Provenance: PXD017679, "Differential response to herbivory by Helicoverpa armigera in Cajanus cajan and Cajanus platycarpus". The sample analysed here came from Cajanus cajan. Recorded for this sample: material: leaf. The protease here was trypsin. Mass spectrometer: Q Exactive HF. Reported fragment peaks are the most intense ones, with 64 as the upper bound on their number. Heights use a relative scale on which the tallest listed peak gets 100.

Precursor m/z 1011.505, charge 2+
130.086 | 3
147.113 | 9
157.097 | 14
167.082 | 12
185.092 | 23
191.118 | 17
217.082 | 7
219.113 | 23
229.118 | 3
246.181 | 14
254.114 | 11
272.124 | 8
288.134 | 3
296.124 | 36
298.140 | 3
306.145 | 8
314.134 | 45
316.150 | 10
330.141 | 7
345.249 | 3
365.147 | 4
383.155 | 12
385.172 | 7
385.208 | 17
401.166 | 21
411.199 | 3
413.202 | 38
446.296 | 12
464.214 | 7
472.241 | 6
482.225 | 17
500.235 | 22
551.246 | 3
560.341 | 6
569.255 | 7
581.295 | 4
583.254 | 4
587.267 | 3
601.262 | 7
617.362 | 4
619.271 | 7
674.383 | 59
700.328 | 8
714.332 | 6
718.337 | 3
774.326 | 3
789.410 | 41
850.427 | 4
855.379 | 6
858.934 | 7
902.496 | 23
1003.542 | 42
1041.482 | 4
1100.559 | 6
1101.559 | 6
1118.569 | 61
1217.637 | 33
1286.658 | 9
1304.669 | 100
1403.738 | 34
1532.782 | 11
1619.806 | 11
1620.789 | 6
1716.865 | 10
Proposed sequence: FASPSEVSVDTIDGGNTVVK, 99%
PTMs: none | Chemical formula: C87H140N22O33 | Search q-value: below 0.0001 | Species: Cajanus cajan | Precursor neutral mass: 2020.995 Da
Peak identities:
mz,ion
147.11,y1
246.18,y2
345.25,y3
446.30,y4
560.34,y5
617.36,y6
674.38,y7
789.41,y8
902.50,y9
1003.54,y10
1118.57,y11
1217.64,y12
1304.67,y13
1403.74,y14
1532.78,y15
1619.81,y16
1716.87,y17
858.93,y17++
219.11,b2
306.15,b3
619.27,b6
718.34,b7
130.09,y1-NH3
1100.56,y11-H2O
1286.66,y13-H2O
850.43,y17-NH3++
288.13,b3-H2O
601.26,b6-H2O
700.33,b7-H2O
191.12,a2
157.10,int(SP-CO)
167.08,int(SP-H2O)
185.09,int(SP)
217.08,int(SE)
229.12,int(EV)
254.11,int(SPS-H2O)
272.12,int(SPS)
296.12,int(PSE-H2O)
298.14,int(SEV-H2O)
314.13,int(PSE)
316.15,int(SEV)
330.14,int(GGNT)
401.17,int(SPSE)
413.20,int(PSEV)
500.24,int(PSEVS)
1101.56,y11-H2O iso1